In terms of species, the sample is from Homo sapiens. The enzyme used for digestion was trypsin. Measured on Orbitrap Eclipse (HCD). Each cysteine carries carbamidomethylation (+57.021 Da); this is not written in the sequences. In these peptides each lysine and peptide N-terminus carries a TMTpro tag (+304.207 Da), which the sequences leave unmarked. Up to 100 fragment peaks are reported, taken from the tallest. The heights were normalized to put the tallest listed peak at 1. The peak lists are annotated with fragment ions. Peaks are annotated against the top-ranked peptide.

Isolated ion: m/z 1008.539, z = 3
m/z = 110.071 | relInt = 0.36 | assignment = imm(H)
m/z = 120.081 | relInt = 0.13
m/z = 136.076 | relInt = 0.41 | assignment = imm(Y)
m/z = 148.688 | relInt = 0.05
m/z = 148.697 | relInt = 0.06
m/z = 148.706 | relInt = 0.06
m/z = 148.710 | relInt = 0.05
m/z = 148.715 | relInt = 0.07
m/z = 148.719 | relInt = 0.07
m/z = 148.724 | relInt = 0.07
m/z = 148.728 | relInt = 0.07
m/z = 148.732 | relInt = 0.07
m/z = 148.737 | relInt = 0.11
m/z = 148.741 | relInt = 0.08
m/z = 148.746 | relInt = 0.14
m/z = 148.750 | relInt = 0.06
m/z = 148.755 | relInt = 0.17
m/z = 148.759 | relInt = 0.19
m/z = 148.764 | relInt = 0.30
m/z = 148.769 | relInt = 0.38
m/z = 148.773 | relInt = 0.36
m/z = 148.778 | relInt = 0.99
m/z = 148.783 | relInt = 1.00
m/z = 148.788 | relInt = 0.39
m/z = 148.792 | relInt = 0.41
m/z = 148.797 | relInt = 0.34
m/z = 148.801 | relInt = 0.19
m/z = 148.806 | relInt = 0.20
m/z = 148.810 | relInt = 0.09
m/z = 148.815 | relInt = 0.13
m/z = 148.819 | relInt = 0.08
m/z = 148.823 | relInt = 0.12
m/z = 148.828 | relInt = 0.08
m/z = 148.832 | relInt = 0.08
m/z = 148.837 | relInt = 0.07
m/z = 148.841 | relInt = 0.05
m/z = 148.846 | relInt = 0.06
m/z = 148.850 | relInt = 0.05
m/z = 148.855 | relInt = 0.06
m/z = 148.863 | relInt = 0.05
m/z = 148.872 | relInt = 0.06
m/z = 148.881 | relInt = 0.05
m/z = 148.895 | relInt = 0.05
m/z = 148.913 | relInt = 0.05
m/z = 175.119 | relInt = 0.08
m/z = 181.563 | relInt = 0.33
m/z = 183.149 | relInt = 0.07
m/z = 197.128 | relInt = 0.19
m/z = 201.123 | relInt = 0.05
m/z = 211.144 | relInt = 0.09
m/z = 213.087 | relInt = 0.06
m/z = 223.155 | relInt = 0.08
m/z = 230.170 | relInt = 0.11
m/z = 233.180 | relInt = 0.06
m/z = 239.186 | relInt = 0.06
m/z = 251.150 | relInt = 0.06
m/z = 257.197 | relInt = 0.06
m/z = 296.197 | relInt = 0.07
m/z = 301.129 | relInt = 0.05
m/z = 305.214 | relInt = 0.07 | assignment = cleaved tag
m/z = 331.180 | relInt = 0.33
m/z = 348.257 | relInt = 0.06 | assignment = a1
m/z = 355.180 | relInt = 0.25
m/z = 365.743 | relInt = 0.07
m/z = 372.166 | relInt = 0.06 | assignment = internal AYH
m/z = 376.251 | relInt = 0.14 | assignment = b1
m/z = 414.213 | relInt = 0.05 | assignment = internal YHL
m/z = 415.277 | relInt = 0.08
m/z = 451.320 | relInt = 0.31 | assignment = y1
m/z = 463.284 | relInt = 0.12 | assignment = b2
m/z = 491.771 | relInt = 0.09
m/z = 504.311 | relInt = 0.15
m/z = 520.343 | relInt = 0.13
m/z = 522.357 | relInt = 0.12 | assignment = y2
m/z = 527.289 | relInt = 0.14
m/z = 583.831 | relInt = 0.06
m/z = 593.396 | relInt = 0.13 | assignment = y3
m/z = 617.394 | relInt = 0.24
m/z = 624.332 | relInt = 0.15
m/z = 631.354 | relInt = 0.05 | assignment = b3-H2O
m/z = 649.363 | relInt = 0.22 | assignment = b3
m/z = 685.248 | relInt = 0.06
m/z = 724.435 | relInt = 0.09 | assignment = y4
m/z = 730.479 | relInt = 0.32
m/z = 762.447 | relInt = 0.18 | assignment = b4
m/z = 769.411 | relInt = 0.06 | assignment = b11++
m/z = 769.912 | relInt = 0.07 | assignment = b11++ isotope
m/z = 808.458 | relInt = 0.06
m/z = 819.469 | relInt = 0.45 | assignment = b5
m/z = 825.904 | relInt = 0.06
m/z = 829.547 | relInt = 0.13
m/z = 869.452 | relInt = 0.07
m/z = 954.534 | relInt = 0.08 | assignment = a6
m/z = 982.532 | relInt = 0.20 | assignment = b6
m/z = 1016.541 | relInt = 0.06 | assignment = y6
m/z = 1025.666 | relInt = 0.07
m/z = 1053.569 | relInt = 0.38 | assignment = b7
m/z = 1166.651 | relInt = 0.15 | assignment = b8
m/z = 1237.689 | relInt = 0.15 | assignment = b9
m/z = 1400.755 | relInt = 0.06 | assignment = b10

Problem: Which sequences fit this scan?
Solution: ASWIGYAIAYHLLEDYEMAAK
Chance of being right: 99%

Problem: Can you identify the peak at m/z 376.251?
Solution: The ion at m/z 376.251 is b1, corresponding to the first residue (A), charge 1+.